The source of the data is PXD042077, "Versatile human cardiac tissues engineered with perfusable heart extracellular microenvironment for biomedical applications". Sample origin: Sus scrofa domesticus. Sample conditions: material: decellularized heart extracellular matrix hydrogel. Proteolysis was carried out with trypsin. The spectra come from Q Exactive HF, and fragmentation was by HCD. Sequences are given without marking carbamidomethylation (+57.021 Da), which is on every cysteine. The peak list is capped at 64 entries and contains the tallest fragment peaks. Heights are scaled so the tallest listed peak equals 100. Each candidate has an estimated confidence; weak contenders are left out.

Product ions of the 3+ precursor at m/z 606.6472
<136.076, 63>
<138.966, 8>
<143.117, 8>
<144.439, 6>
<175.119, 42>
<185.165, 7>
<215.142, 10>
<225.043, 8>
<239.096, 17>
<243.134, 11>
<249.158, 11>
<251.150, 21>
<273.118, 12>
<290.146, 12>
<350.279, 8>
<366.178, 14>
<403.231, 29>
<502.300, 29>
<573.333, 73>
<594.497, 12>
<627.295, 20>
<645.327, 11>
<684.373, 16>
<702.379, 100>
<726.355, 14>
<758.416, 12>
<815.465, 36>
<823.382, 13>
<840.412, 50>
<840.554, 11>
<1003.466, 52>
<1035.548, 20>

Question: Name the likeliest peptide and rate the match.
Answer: LHDFNVGGYIEAVLDR, confident

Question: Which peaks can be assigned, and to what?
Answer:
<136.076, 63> [immonium Y]
<138.966, 8> [?]
<143.117, 8> [?]
<144.439, 6> [?]
<175.119, 42> [y1]
<185.165, 7> [?]
<215.142, 10> [?]
<225.043, 8> [?]
<239.096, 17> [?]
<243.134, 11> [internal IE]
<249.158, 11> [?]
<251.150, 21> [b2]
<273.118, 12> [y2-NH3]
<290.146, 12> [y2]
<350.279, 8> [?]
<366.178, 14> [b3]
<403.231, 29> [y3]
<502.300, 29> [y4]
<573.333, 73> [y5]
<594.497, 12> [?]
<627.295, 20> [b5]
<645.327, 11> [?]
<684.373, 16> [y6-H2O]
<702.379, 100> [y6]
<726.355, 14> [b6]
<758.416, 12> [?]
<815.465, 36> [y7]
<823.382, 13> [b8-NH3]
<840.412, 50> [?]
<840.554, 11> [?]
<1003.466, 52> [b9]
<1035.548, 20> [y9]

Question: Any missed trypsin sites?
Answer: Count: 0.

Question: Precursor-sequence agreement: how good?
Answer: A theoretical m/z of 606.6442 puts the error at +4.9 ppm.

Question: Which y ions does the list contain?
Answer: y1, y2, y3, y4, y5, y6, y7 and y9.